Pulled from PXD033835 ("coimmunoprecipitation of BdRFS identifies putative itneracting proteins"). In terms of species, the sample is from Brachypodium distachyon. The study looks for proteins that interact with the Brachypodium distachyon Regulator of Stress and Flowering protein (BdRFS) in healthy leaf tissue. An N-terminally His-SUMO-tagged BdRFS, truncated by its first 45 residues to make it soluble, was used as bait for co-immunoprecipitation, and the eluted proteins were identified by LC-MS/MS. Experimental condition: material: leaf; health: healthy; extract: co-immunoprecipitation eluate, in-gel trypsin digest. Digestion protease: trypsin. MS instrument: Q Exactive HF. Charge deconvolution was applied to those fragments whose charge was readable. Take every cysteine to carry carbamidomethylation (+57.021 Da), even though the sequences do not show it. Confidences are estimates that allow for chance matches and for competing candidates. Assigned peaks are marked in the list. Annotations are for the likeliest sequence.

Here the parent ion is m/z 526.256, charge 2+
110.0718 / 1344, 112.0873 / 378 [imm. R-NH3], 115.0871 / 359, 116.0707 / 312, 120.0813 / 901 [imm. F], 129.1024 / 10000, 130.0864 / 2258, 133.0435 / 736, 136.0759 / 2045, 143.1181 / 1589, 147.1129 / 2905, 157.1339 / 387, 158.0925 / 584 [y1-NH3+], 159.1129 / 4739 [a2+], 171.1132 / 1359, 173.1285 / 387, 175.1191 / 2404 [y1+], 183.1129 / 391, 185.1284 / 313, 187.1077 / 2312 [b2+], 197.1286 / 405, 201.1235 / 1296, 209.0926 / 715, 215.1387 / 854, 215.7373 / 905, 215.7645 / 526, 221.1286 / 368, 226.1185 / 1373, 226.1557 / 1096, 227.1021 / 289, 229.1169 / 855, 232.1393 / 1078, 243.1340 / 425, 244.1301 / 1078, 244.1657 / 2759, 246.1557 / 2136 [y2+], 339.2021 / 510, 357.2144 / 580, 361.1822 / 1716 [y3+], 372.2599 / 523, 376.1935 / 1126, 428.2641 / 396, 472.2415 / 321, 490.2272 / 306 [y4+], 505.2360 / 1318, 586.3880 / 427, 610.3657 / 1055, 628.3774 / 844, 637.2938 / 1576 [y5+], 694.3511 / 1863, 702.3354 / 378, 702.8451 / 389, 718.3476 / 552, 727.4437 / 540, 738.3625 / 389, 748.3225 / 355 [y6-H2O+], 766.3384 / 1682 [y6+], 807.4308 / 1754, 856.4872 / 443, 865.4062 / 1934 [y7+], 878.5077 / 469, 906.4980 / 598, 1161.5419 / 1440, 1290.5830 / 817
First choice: SVVEFEN(deam)AR, near certain
PTMs: deamidation on N7
Molecular formula: C45H70N12O17
Intensity explained: 28%
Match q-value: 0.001
Neutral mass: 1050.497 Da